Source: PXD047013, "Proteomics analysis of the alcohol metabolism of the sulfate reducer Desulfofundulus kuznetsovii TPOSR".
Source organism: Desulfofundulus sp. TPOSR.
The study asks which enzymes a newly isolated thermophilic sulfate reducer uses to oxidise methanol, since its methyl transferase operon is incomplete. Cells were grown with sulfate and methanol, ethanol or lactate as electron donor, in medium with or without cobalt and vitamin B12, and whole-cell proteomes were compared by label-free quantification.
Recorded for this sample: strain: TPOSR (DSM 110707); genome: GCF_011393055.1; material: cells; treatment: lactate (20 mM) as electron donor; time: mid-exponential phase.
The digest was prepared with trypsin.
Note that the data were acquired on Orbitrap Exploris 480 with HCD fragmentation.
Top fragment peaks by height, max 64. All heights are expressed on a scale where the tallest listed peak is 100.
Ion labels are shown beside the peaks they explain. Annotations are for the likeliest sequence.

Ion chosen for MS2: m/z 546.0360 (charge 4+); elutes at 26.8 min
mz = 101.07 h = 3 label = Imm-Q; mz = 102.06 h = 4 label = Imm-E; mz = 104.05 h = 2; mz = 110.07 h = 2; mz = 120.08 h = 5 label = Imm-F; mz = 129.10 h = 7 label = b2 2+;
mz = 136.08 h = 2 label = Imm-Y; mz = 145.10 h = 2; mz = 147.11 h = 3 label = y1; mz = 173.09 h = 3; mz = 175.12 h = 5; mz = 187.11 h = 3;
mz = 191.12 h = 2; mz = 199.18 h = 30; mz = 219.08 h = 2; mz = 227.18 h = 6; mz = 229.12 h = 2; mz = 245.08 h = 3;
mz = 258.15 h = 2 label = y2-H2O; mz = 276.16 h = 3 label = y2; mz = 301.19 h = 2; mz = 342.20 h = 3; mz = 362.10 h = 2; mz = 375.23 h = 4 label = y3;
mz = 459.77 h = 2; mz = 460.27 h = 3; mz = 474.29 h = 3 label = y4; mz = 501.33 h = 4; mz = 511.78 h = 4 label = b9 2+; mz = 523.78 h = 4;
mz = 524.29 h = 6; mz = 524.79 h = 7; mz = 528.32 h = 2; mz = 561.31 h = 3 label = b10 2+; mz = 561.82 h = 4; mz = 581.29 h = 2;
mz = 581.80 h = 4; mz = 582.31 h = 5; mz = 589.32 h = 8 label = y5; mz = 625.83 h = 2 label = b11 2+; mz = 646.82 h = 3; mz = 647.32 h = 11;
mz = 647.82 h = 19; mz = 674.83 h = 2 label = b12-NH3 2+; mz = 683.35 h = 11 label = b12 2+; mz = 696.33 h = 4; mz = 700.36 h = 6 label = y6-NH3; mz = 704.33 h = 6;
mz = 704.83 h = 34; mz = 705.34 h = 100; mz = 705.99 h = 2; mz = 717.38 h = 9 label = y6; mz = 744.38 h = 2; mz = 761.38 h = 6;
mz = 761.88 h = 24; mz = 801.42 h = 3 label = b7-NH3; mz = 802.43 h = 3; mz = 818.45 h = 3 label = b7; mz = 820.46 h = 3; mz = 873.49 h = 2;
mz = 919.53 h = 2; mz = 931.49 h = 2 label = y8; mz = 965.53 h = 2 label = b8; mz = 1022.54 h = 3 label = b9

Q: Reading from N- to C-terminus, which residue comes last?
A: Lysine, K.

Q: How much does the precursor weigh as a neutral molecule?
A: It comes to 2180.115 Da, via (m/z − 1.00728) × 4.

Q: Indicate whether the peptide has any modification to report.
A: No reportable modification.

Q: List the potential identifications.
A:
1. KKYNGQVFGVEDVQDVVEK, 0.99

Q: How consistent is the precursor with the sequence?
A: The calculated m/z comes out at 546.0351, for an error of +1.6 ppm.

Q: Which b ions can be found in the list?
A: b2, b7, b8, b9, b10, b11 and b12.

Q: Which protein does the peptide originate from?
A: Anaerobic ribonucleoside-triphosphate reductase (nrdD, A0A6N7ISY5, Desulfofundulus thermobenzoicus), residues 52 to 70 (other genes whose proteins hold it: 1).

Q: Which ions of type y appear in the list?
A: y1, y2, y3, y4, y5, y6 and y8.